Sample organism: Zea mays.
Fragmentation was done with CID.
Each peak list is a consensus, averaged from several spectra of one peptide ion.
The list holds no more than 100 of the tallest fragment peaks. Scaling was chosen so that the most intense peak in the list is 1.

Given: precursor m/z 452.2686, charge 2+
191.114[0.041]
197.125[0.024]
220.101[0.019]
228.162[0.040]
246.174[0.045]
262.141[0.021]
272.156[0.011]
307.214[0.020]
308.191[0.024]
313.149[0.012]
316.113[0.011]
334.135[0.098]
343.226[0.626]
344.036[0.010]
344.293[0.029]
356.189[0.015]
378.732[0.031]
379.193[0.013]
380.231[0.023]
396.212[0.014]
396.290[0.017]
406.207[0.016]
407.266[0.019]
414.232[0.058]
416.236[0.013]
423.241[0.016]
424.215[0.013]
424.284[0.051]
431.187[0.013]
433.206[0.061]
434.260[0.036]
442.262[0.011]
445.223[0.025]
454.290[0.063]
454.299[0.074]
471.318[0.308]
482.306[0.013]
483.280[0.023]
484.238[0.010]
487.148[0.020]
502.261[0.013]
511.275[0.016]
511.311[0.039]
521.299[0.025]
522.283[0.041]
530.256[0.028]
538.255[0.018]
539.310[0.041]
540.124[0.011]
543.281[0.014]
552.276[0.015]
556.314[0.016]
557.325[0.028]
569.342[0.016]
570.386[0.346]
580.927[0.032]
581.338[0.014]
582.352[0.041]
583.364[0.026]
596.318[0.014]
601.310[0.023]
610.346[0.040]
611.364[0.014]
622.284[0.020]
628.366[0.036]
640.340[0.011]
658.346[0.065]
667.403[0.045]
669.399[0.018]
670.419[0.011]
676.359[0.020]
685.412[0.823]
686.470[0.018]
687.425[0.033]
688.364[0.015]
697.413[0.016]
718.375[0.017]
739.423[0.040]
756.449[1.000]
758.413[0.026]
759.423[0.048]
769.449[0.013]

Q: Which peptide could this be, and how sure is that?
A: FADVKPVK
Probability correct: 0.99

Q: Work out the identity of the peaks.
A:
m/z 191.114: a2
m/z 197.125: PV internal
m/z 246.174: y2
m/z 334.135: b3
m/z 343.226: y3
m/z 378.732: y7²⁺
m/z 414.232: ADVK internal
m/z 424.284: VKPV internal
m/z 433.206: b4
m/z 454.299: y4-NH3
m/z 471.318: y4
m/z 543.281: b5-H2O
m/z 570.386: y5
m/z 640.340: b6-H2O
m/z 658.346: b6
m/z 667.403: y6-H2O
m/z 685.412: y6
m/z 756.449: y7

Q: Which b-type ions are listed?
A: b3, b4 and b6.

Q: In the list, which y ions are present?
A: y2, y3, y4, y5, y6 and y7.

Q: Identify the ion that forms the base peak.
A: m/z: 756.449 | Ion: y7 | Description: the last 7 residues (ADVKPVK), charge 1+

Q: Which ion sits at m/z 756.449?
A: m/z 756.449 is y7: the last 7 residues (ADVKPVK), charge 1+.